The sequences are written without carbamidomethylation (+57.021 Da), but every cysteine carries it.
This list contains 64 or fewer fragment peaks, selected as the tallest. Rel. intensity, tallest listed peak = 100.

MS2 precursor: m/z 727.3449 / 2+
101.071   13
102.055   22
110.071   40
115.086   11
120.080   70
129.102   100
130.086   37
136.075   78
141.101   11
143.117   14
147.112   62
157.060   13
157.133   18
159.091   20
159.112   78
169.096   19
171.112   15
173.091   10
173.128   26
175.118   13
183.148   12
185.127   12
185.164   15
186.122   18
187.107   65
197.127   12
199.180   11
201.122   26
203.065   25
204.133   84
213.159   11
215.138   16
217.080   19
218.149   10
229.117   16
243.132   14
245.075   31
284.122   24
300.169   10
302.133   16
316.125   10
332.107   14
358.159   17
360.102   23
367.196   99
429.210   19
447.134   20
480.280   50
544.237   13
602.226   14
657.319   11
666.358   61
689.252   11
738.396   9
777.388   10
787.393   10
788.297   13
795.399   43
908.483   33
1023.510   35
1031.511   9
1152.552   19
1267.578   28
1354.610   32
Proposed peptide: VSDEDLEWLYGK
Posterior probability: 99%
Other possibilities: none found
Mods: none
Elemental formula: C66H96N14O23
Calculated monoisotopic mass: 1452.6773 Da
Precursor mass error: -1.4 ppm
Explained intensity: 76%
Cleavages seen: 11 of 11
Precursor neutral mass: 1452.675 Da
Assigned peaks: 102.055 (E immonium); 129.102 (y1-H2O); 130.086 (y1-NH3); 136.075 (Y immonium); 147.112 (y1); 159.091 (W immonium); 159.112 (a2); 169.096 (b2-H2O); 186.122 (y2-H2O); 187.107 (b2); 201.122 (int DL-CO); 203.065 (int SD); 204.133 (y2); 215.138 (int LE-CO); 217.080 (int DE-CO); 229.117 (int DL); 243.132 (int LE); 245.075 (int DE); 284.122 (b3-H2O); 300.169 (int WL); 302.133 (b3); 316.125 (int EW); 332.107 (int SDE); 358.159 (int EDL); 360.102 (int DED); 367.196 (y3); 429.210 (int LEW); 447.134 (int SDED); 480.280 (y4); 544.237 (int DLEW); 666.358 (y5); 777.388 (y6-H2O); 795.399 (y6); 908.483 (y7); 1023.510 (y8); 1152.552 (y9); 1267.578 (y10); 1354.610 (y11)

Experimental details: Experimental condition: organism: Homo sapiens; material: dental calculus (archaeological). Cleavage enzyme: trypsin. Acquisition details: instrument Q Exactive Plus, fragmentation HCD.